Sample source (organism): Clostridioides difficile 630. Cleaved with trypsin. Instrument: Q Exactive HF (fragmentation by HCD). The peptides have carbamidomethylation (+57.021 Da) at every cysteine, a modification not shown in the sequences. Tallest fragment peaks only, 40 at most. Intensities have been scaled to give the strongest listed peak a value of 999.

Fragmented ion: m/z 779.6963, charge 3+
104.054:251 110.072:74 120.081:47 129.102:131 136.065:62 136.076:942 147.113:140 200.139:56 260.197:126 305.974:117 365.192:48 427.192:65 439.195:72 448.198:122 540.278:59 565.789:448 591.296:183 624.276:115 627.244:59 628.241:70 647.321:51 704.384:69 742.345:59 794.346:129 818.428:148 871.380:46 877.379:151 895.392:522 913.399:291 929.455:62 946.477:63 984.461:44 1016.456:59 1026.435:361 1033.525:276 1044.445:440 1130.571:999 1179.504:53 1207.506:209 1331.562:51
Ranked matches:
* AGVHSGDSTTMYPSQNISDEIK (prob. 99%)
Modified residues: none
Theoretical neutral mass: 2336.0591 Da
Error: +3.4 ppm
Share of listed intensity explained: 88%
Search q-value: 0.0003
Observed mass: 2336.067 Da
Stretches of unproven order: A1-H4, S5-D7, S8-T10, S18-E20
Identified fragments: 1130.571 [y10]; 136.076 [Imm-Y]; 895.392 [b10-H2O]; 565.789 [y10(2+)]; 1044.445 [b11]; 1026.435 [b11-H2O]; 913.399 [b10]; 1033.525 [y9]; 104.054 [Imm-M]; 1207.506 [b12]; 591.296 [y5]; 818.428 [y7]; 147.113 [y1]; 129.102 [y1-H2O]; 794.346 [b9-H2O]; 260.197 [y2]; 448.198 [b10-H2O(2+)]; 624.276 [b7]; 110.072 [Imm-H]; 704.384 [y6]; 427.192 [int PSQN]; 946.477 [y8]; 929.455 [y8-NH3]; 540.278 [int PSQNI]; 200.139 [a3]; 1179.504 [a12]; 647.321 [y11(2+)]; 365.192 [b4]